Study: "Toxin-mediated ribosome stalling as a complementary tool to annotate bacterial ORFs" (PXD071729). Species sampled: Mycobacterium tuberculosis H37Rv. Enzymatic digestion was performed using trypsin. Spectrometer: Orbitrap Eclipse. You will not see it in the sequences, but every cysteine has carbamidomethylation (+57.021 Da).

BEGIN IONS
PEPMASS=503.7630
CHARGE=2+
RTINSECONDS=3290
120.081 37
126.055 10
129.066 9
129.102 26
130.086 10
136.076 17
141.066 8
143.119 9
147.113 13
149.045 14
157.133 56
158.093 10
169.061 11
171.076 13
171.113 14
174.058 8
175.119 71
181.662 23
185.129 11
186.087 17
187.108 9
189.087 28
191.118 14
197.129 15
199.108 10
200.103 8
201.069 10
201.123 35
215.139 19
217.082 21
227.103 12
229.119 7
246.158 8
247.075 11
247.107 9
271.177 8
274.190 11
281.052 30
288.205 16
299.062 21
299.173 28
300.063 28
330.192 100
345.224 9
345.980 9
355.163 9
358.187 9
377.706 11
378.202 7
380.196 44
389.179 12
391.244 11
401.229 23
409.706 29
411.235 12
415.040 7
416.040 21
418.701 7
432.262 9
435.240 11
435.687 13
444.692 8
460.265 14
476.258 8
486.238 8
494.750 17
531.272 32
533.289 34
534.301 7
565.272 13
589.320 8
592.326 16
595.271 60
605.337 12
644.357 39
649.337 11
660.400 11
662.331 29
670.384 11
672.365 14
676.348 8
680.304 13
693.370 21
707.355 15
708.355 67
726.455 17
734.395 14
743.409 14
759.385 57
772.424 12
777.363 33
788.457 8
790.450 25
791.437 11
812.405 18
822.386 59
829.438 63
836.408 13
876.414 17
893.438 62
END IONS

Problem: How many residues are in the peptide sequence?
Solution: Residues: 8.

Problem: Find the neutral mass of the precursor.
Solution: From (m/z − 1.00728) × 2 we get 1005.511 Da.

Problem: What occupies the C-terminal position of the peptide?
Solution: R = arginine.

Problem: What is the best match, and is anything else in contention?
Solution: IGQLCM[Oxidation]LR
How sure: 99%
Also possible: n/a

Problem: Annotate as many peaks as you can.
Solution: 143.119 a2; 158.093 y1-NH3; 171.113 b2; 175.119 y1; 271.177 a3; 288.205 y2; 299.173 b3; 435.240 y3; 531.272 y4-CH4SO; 595.271 y4; 644.357 y5-CH4SO; 708.355 y5; 829.438 y7-CH4SO; 836.408 y6; 876.414 y7-NH3; 893.438 y7

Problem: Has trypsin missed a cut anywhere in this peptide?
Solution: No missed sites.

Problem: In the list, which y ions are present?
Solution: y1, y2, y3, y4, y5, y6 and y7.

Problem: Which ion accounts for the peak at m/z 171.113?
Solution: It is b2 at m/z 171.113: the first 2 residues (IG), charge 1+.

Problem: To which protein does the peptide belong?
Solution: dCTP deaminase, dUMP-forming (dcd, P9WP17), residues 146 to 153.